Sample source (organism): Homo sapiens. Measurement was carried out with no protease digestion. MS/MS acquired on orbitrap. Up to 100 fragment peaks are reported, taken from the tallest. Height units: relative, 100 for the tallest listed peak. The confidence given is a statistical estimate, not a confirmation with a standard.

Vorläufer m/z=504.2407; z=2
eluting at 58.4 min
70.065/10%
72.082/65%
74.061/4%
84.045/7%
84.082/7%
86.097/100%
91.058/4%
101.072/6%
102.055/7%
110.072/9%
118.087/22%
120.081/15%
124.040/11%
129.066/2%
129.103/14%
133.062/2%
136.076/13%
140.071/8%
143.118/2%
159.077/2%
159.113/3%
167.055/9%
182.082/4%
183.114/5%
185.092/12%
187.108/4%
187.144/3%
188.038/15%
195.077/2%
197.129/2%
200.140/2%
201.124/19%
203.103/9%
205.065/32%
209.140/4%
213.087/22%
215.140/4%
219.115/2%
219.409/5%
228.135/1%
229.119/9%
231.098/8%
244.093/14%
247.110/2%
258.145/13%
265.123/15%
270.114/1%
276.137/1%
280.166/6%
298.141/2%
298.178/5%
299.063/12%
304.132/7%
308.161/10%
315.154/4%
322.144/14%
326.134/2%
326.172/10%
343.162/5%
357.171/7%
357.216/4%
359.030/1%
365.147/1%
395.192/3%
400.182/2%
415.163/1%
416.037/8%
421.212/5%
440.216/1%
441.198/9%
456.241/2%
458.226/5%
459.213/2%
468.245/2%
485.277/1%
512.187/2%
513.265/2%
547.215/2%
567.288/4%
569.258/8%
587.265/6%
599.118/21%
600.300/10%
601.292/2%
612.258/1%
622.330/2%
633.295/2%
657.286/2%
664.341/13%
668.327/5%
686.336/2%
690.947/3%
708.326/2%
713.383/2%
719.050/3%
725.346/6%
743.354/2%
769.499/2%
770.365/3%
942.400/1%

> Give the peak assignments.
72.082 imm. V; 74.061 imm. T; 84.045 imm. E-18; 86.097 imm. L/I; 101.072 imm. Q; 102.055 a1; 118.087 y1; 187.144 int. TI-28; 197.129 int. TI-18; 200.140 int. QV-28; 201.124 y2-64; 203.103 a2; 205.065 int. GM[Oxidation]; 213.087 b2-18; 215.140 int. TI; 228.135 int. QV; 229.119 int. ID; 231.098 b2; 244.093 int. DQ; 247.110 y2-18; 258.145 y3-64; 265.123 y2; 304.132 y3-18; 322.144 y3; 326.172 b3-18; 343.162 int. DQV; 357.216 y4-64; 400.182 int. DQVG; 421.212 y4; 441.198 b4-18; 458.226 int. TIDQ; 459.213 b4; 569.258 b5-18; 587.265 b5; 600.300 y6-64; 668.327 b6-18; 686.336 b6; 713.383 y7-64; 725.346 b7-18; 743.354 b7

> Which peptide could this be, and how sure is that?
{"ETIDQVGM[Oxidation]V": "very strong, 99%"}

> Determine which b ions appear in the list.
b2, b4, b5, b6 and b7.

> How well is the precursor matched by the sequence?
The error is +2.7 ppm, given a calculated m/z of 504.2393.

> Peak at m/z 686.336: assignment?
The ion b6 gives the peak at m/z 686.336; it corresponds to the first 6 residues (ETIDQV), charge 1+.